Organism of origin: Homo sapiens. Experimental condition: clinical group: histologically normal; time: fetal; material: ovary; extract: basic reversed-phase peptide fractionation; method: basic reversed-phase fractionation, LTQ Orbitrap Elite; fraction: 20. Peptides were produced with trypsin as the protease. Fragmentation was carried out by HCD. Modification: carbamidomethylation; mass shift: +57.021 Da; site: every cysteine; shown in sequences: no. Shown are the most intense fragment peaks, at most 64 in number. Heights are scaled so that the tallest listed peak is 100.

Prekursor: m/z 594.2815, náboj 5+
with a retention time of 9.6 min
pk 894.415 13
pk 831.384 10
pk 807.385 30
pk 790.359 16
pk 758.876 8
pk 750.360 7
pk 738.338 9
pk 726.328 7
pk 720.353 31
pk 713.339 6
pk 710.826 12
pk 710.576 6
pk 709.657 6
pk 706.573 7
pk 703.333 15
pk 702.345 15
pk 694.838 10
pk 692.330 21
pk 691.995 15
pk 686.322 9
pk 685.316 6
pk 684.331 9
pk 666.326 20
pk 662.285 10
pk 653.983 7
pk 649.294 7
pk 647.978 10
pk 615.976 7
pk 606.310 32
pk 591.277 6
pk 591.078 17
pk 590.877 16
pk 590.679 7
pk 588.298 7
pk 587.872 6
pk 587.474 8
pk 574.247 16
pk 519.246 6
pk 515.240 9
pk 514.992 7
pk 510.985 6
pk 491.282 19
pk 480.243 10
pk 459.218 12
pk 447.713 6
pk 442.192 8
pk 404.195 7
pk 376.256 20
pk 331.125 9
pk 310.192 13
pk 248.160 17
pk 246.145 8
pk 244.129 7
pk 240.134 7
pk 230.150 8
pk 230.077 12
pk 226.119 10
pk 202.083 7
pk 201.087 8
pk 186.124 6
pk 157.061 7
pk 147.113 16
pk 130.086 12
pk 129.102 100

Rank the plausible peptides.
KTNDKDEKKEDGKQAENDSSNDDKTK (confident)

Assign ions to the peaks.
y1-H2O = 129.102, y1-NH3 = 130.086, y1 = 147.113, int(GK) = 186.124, int(AE) = 201.087, int(SN) = 202.083, int(ND) = 230.077, b2 = 230.150, int(DK) = 244.129, y4^2 = 246.145, y2 = 248.160, int(TND) = 331.125, y3 = 376.256, y7^2 = 404.195, b4-NH3 = 442.192, y8^2 = 447.713, b4 = 459.218, b8^2 = 480.243, y4 = 491.282, y5-H2O = 588.298, parent-H2O^5 = 590.679, parent-NH3^5 = 590.877, parent-NH3^5+i = 591.078, parent-NH3^5+2i = 591.277, y5 = 606.310, y12^2 = 662.285, b11^2 = 666.326, b6-H2O = 684.331, b6-NH3 = 685.316, b12-NH3^2 = 686.322, b18^3 = 691.995, b18^3+i = 692.330, b12^2 = 694.838, b6 = 702.345, y6-NH3 = 703.333, y6 = 720.353, b13^2 = 758.876, y14^2 = 790.359, y7 = 807.385, b7 = 831.384, y8 = 894.415

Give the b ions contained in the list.
b2, b4, b6, b7, b8, b11, b12, b13 and b18.

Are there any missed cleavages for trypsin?
6, on the C-terminal side of K1, K5, K8, K9, K13 and K24.

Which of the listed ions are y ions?
y1, y2, y3, y4, y5, y6, y7, y8, y12 and y14.

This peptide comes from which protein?
Serrate RNA effector molecule homolog (SRRT, Q9BXP5), residues 301 to 326.